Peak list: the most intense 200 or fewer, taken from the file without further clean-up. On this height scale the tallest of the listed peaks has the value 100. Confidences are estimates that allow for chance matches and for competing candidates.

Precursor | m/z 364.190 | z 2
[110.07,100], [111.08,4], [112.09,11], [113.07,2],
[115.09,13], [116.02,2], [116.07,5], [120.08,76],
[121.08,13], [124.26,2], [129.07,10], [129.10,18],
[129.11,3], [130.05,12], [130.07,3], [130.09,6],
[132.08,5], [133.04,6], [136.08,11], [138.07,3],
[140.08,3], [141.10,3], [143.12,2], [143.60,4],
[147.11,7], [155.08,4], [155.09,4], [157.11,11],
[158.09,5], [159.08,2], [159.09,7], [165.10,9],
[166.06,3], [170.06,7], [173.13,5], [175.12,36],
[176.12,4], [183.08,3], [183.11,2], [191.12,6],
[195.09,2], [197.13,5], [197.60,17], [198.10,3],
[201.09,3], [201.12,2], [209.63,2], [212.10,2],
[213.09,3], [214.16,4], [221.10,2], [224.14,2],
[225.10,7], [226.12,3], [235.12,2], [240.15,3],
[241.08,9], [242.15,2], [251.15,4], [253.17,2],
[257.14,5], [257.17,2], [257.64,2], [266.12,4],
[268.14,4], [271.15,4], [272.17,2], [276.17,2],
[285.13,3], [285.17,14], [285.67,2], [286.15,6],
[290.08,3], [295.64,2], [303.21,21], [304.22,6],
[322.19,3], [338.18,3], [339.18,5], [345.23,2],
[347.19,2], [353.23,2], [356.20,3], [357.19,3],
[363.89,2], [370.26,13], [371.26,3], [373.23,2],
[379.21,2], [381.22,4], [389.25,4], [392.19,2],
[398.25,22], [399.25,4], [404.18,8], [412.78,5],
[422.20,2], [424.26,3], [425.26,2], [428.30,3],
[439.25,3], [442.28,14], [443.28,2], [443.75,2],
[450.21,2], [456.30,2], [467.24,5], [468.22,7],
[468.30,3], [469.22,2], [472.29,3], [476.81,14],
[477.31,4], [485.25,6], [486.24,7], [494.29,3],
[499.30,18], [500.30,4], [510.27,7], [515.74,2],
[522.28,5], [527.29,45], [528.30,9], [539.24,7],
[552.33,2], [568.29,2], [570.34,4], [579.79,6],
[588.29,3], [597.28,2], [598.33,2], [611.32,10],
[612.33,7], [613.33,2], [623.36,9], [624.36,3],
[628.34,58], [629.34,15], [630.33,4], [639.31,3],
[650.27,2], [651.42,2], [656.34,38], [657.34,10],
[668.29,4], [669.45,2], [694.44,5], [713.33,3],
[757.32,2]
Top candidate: EAPGTPR
P(correct): 0.45
Precursor neutral mass: 726.365 Da
Annotation:
- 175.12: y1+
- 272.17: y2+
- 527.29: y5+
- 598.33: y6+
- 201.09: b2+
- 157.11: y1-H2O+
- 158.09: y1-NH3+
- 510.27: y5-NH3+
- 183.08: b2-H2O+
- 112.09: imm R-NH3
- 129.11: imm R
- 176.12: y1+ isotope
- 528.30: y5+ isotope

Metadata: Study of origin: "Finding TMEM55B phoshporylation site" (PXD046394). Species of origin: Homo sapiens. Digestion: trypsin. Spectra from Orbitrap Fusion Lumos, fragmentation method HCD.